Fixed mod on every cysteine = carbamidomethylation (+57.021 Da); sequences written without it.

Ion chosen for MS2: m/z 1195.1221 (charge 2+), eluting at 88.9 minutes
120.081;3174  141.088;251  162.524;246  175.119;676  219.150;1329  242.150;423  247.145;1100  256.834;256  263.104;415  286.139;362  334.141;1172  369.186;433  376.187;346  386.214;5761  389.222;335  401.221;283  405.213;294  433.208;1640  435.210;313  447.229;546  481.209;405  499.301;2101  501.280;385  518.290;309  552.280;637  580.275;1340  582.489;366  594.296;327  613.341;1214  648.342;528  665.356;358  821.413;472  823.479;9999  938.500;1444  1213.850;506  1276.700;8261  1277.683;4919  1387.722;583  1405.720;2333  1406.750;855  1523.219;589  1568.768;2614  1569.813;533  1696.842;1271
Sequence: FVADFIQYEPLQDPINLPNR (confidence 90%)
Formula: C111H165N27O32 | Theoretical neutral mass: 2388.2114 Da | Matched intensity: 76% | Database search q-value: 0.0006 | Protein match: Coiled-coil domain-containing protein lobo (lobo, Q4V516) | Location: 166-185 | Species: Drosophila melanogaster | Residues the ladder does not order: F1-V2, A3-D4, P10-Q12, P14-I15, P18-N19
Fragment assignments:
y(7): 823.479
y(11): 1276.700
y(3): 386.214
Imm-F: 120.081
y(12): 1405.720
y(4): 499.301
b(4): 433.208
y(8): 938.500
b(5): 580.275
a(2): 219.150
y(14): 1696.842
y(5): 613.341
internal ADF: 334.141
b(2): 247.145
y(1): 175.119
a(5): 552.280
y(12)-H2O: 1387.722
b(7): 821.413
y(3)-NH3: 369.186
internal IQ: 242.150
internal DF: 263.104
internal VAD: 286.139
internal DFI: 376.187
a(4): 405.213

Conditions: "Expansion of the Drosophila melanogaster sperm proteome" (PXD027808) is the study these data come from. The specimen is from Drosophila melanogaster. Experimental condition: strain: w1118; material: sperm from seminal vesicles; time: 7 days old; medium: cornmeal medium. The peptides come from proteins digested with trypsin. The mass spectrometer used for acquisition was Q Exactive.